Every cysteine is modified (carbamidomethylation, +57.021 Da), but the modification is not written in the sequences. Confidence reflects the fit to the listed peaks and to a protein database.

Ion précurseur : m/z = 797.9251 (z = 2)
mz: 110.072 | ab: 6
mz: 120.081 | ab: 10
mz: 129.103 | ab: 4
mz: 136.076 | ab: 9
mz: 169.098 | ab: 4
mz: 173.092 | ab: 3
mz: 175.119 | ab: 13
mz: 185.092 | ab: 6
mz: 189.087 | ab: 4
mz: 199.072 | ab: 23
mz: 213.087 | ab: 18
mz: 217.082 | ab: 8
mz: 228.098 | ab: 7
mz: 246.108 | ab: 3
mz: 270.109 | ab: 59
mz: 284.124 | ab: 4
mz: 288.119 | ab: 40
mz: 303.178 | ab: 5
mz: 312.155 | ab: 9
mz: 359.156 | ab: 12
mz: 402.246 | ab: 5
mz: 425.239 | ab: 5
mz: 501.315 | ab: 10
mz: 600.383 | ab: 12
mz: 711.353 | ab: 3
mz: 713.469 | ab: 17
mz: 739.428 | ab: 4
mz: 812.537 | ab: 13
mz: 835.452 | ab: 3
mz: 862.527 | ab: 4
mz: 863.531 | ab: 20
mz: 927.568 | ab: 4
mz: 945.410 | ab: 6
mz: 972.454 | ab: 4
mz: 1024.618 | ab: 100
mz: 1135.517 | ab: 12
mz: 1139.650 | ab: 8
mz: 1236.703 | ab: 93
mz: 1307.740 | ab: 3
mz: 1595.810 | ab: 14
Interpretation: DTAAPDPDVLVVVGAR
Certainty: near certain
Mods: none
Calculated monoisotopic mass: 1593.8362 Da
Mass error: -0.4 ppm
Bond coverage: 13 of 15
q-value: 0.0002
Taxon: Streptomyces rimosus
Observed mass: 1593.836 Da
Order not shown by the fragments: D1-T2, G14-A15
Assigned peaks: 175.119: y1 +R, 303.178: y3 +GA, 402.246: y4 +V, 501.315: y5 +V, 600.383: y6 +V, 713.469: y7 +L, 812.537: y8 +V, 927.568: y9 +D, 1024.618: y10 +P, 1139.650: y11 +D, 1236.703: y12 +P, 1307.740: y13 +A, 217.082: b2 +DT, 288.119: b3 +A, 359.156: b4 +A, 199.072: b2-H2O, 270.109: b3-H2O, 189.087: a2, 169.098: AP internal, 173.092: TA internal, 185.092: PD-CO internal, 213.087: PD internal, 284.124: APD internal, 312.155: PDV internal, 425.239: PDVL internal

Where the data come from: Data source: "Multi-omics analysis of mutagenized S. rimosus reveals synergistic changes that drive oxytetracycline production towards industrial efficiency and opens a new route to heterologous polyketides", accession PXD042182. The analysed material came from Streptomyces rimosus subsp. rimosus. The sample: material: cells. Proteolysis: trypsin. Source instrument: Q Exactive HF. Fragment m/z values are singly charged equivalents where a charge could be assigned, and as recorded otherwise.